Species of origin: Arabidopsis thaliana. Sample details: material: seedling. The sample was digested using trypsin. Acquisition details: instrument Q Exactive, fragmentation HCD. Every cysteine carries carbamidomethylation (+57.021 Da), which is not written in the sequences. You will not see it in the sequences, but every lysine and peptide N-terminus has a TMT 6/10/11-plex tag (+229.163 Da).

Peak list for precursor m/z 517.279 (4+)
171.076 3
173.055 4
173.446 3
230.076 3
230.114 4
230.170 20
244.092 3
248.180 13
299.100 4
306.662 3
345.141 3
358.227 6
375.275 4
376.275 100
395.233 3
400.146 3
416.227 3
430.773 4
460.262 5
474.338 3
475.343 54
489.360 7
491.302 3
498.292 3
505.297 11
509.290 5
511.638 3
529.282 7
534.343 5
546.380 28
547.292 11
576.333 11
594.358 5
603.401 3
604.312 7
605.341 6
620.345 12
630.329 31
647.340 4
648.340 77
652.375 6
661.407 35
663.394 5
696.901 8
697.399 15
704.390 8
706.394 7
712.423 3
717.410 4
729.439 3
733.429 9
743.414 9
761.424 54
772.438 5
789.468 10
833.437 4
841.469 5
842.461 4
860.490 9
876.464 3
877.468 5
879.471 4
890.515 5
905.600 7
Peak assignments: {"int GD": 173.055, "int GDG": 230.076, "int TQ": 230.114, "intact tag": 230.170, "int QD": 244.092, "int TQD": 345.141, "y1": 376.275, "y5^2+": 395.233, "b2": 460.262, "y2": 475.343, "b3-H2O": 529.282, "y3": 546.380, "b3": 547.292, "a4": 620.345, "b4-H2O": 630.329, "b4": 648.340, "y4": 661.407, "a5": 733.429, "b5-H2O": 743.414, "b5": 761.424, "y5-NH3": 772.438, "y5": 789.468, "b6": 860.490, "y6": 890.515}
Likeliest peptide: ETSTIVGDGSTQDAVK [confident, 99%]
Formula: C81[13C]8H150N20[15N]2O33; Explained intensity: 70%; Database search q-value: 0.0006; From protein: Chaperonin 60 subunit beta 1, chloroplastic (CPN60B1, P21240); Protein positions: 382-397; Species: Arabidopsis thaliana; Measured neutral mass: 2065.087 Da